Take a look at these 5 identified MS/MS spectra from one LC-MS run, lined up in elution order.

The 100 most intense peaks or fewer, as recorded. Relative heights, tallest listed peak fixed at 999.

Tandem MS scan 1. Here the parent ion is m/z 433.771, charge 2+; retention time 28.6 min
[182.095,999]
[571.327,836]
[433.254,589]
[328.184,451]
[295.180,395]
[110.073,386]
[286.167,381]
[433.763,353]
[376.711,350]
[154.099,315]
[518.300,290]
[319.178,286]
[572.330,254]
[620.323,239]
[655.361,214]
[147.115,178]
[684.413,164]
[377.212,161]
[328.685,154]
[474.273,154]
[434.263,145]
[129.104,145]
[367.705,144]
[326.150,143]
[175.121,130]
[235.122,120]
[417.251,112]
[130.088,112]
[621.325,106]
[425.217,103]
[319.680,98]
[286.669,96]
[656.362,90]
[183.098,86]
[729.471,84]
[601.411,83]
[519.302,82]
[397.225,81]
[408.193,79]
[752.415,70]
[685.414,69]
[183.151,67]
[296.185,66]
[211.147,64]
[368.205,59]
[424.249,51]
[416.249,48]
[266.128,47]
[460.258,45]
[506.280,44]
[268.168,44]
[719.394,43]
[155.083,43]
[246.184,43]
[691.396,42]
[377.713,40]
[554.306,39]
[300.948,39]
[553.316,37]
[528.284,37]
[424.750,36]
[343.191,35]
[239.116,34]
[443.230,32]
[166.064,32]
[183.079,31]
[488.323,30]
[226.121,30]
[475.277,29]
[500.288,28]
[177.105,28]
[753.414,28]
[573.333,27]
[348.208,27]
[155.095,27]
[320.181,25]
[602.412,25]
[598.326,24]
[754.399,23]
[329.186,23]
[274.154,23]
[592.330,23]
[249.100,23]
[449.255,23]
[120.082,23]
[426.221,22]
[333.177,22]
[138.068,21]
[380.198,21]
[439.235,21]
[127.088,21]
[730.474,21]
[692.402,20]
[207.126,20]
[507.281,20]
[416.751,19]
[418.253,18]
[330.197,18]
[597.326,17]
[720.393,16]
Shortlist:
  HQLIVTR | probable
Mods: none; Calculated mass: 865.5134 Da; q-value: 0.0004
Peak labels:
- imm(H), 110.073
- y1, 175.121
- b2-NH3, 249.100
- b2, 266.128
- y4, 488.323
- y5, 601.411
- y5 isotope, 602.412
- y6, 729.471
- y6 isotope, 730.474
Probable second peptide in the scan: LPHTLER, charge 2, m/z 433.25; its peaks: b2 211.147, b3 348.208, y3 417.251, b4 449.255, y4 518.300, y5 655.361, y6 752.415

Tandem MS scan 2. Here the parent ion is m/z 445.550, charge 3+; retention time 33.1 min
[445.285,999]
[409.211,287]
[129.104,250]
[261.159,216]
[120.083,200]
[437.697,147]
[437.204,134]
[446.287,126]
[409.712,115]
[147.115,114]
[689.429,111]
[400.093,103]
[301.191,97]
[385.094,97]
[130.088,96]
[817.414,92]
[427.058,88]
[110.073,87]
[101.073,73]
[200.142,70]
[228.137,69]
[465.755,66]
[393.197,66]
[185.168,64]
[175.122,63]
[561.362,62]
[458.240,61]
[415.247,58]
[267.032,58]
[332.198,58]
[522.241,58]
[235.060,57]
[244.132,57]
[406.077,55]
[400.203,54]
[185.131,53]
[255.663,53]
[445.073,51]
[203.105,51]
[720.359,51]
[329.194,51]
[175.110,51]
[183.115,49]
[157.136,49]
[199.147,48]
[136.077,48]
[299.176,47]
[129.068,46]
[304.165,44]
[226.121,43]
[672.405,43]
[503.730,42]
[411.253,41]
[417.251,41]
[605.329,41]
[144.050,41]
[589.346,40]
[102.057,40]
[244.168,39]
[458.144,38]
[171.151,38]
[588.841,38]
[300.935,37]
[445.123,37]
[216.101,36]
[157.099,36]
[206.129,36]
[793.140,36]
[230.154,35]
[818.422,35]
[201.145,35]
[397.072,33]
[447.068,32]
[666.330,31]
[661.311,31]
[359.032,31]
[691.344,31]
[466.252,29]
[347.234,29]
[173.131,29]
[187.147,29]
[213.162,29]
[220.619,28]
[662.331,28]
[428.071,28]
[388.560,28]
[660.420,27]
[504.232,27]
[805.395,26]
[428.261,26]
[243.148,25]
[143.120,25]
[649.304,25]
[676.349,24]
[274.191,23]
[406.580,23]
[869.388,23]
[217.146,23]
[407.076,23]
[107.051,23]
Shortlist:
  TNIHEAFEAM[Oxidation]R | probable
Mods: oxidation on M10; Calculated mass: 1333.6085 Da; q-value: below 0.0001
Peak labels:
- imm(E), 102.057
- imm(H), 110.073
- imm(F), 120.083
- y1, 175.122
- b2, 216.101
- a3, 301.191
- y3, 393.197
- y4-CH4SO, 458.240
- y8++, 503.730
- y4-H2O, 504.232
- y4, 522.241
- b6-NH3, 649.304
- b6, 666.330
- y6-CH4SO, 676.349
- y7-CH4SO, 805.395
- y7, 869.388

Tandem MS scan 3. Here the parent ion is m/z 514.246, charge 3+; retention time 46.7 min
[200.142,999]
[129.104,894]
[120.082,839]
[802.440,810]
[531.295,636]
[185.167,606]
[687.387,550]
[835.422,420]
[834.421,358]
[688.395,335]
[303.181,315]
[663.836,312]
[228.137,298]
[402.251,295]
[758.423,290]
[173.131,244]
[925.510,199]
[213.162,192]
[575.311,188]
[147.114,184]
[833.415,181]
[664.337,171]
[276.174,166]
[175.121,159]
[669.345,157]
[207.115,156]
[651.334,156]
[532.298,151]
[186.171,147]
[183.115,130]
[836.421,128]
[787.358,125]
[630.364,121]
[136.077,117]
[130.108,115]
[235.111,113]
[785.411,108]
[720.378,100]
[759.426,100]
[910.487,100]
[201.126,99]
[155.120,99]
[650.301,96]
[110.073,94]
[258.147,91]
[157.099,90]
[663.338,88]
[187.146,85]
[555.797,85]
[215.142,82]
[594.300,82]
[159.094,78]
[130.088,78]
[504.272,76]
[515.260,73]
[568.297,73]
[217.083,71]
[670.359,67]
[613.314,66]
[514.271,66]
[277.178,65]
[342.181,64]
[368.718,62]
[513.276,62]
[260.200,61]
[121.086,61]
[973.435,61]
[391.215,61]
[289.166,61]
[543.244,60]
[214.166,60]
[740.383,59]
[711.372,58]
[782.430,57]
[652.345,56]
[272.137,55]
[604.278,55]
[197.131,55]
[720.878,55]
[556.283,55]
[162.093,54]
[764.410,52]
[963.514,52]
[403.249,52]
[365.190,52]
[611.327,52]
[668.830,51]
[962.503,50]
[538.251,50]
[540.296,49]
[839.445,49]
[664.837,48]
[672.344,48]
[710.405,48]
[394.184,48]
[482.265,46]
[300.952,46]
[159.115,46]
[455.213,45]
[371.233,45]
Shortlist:
  FSVAYWHTMDQR | confident
Mods: none; Calculated mass: 1539.6929 Da; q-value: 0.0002
Peak labels:
- imm(H), 110.073
- imm(F), 120.082
- imm(F) isotope, 121.086
- imm(Y), 136.077
- imm(W), 159.094
- y1, 175.121
- a2, 207.115
- b2, 235.111
- y2, 303.181
- y6++, 394.184
- y9++, 604.278
- y5, 650.301
- y6, 787.358
- y7, 973.435
Probable second peptide in the scan: LM[Oxidation]HGLTLAGVELNR, charge 3, m/z 513.96; its peaks: y2 289.166, y3 402.251, b4 455.213, y4 531.295, b5 568.297, y5 630.364, b6 669.345, y6 687.387, y7 758.423, b7 782.430, b9 910.487

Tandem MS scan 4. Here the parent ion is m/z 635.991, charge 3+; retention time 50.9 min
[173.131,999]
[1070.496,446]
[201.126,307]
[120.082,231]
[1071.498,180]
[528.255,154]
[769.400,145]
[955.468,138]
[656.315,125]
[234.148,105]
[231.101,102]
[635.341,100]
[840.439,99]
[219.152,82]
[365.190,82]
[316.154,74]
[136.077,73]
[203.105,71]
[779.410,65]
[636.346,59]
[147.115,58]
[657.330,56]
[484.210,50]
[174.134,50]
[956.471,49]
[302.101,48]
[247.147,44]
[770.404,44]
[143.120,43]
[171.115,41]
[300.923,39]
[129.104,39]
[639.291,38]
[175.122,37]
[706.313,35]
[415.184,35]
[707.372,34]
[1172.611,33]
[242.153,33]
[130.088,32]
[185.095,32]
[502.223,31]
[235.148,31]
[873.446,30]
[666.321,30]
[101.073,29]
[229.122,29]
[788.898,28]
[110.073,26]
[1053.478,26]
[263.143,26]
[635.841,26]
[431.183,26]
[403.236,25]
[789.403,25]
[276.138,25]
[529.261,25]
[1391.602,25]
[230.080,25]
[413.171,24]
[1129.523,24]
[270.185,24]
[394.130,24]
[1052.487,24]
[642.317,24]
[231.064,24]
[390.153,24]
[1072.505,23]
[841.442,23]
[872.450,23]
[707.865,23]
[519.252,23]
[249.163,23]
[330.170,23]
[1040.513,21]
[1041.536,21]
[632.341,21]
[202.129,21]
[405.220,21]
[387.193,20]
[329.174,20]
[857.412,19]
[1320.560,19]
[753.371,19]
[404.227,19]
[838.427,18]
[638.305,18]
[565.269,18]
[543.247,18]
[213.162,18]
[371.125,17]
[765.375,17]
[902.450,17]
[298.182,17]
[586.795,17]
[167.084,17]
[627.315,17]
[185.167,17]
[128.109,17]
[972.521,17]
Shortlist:
  TEVYLQAAQHVFDQEK | confident
Mods: none; Calculated mass: 1904.9268 Da; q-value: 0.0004
Peak labels:
- imm(Q), 101.073
- imm(H), 110.073
- imm(F), 120.082
- y1-H2O, 129.104
- y1-NH3, 130.088
- imm(Y), 136.077
- y1, 147.115
- a2, 203.105
- b2, 231.101
- b3, 330.170
- y3-NH3, 387.193
- y3, 404.227
- y4-NH3, 502.223
- y4, 519.252
- y10++, 586.795
- y11-NH3++, 642.317
- y5, 666.321
- y12++, 707.372
- y6, 765.375
- y13++, 788.898
- y13++ isotope, 789.403
- y14++, 838.427
- y7, 902.450
Probable second peptide in the scan: SLDDALQYMSK, charge 2, m/z 635.81; its peaks: b2 201.126, y2 234.148, b3 316.154, y3 365.190, b4 431.183, y4 528.255, y5 656.315, y6 769.400, y7 840.439, y8 955.468, y9 1070.496

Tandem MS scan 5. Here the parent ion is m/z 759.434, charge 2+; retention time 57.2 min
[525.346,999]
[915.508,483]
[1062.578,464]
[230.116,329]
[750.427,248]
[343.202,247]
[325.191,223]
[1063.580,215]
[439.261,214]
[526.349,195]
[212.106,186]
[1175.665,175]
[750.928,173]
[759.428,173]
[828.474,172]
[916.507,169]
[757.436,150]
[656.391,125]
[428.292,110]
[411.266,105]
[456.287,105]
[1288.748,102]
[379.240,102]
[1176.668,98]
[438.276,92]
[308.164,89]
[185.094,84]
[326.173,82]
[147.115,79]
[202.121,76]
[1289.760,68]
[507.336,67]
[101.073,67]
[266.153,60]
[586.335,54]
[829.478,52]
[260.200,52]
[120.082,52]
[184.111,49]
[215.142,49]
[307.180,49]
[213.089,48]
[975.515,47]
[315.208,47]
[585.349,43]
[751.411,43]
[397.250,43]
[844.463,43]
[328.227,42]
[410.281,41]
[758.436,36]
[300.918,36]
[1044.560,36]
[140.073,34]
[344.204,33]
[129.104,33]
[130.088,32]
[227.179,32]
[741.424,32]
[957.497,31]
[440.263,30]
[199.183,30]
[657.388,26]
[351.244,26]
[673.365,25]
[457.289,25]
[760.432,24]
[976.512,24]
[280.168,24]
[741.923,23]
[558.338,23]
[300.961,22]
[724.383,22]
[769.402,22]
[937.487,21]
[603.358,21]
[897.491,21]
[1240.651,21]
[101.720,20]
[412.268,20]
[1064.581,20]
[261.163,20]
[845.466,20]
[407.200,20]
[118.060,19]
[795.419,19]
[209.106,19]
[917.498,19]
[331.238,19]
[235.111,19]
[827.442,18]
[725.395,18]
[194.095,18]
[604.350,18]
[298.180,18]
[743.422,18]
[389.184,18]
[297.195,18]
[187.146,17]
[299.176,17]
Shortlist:
  QTLLFSATMPPAIK | confident
Mods: none; Calculated mass: 1516.8323 Da; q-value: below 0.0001
Peak labels:
- a1, 101.073
- imm(F), 120.082
- y1-H2O, 129.104
- y1-NH3, 130.088
- y1, 147.115
- TL-CO internal, 187.146
- LL-CO internal, 199.183
- a2, 202.121
- b2-H2O, 212.106
- b2-NH3, 213.089
- TL internal, 215.142
- LL internal, 227.179
- b2, 230.116
- FS internal, 235.111
- y2, 260.200
- LF internal, 261.163
- PPA internal, 266.153
- a3, 315.208
- b3-H2O, 325.191
- b3-NH3, 326.173
- TLL internal, 328.227
- y3, 331.238
- b3, 343.202
- b3 isotope, 344.204
- PPAI internal, 379.240
- y4-H2O, 410.281
- y4-NH3, 411.266
- y4-NH3 isotope, 412.268
- y4, 428.292
- b4-H2O, 438.276
- b4-NH3, 439.261
- b4-NH3 isotope, 440.263
- b4, 456.287
- b4 isotope, 457.289
- y5, 525.346
- y5 isotope, 526.349
- b5-H2O, 585.349
- b5-NH3, 586.335
- b5, 603.358
- y6, 656.391
- y6 isotope, 657.388
- b6-NH3, 673.365
- b7-H2O, 743.422
- prec-H2O++, 750.427
- prec-H2O++ isotope, 750.928
- y7, 757.436
- y7 isotope, 758.436
- prec++, 759.428
- y8, 828.474
- y8 isotope, 829.478
- b8-H2O, 844.463
- b8-H2O isotope, 845.466
- y9-H2O, 897.491
- y9, 915.508
- y9 isotope, 916.507
- b9-H2O, 975.515
- b9-H2O isotope, 976.512
- y10-H2O, 1044.560
- y10, 1062.578
- y10 isotope, 1063.580
- y10 2nd isotope, 1064.581
- y11, 1175.665
- y11 isotope, 1176.668
- b12-H2O, 1240.651
- y12, 1288.748
- y12 isotope, 1289.760
Probable second peptide in the scan: AHASNVGIASNVSQAAAGFLMEK, charge 3, m/z 758.39; its peaks: b2 209.106, y3 407.200, y6 724.383, y7 795.419, y9 937.487

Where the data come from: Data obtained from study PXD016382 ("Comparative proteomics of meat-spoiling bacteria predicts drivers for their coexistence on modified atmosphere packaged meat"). Conditions of this sample: material: bacterial cells; medium: meat simulation medium; time: exponential growth phase. Proteins were proteolysed with trypsin. Recorded with HCD fragmentation (instrument: Q Exactive HF-X).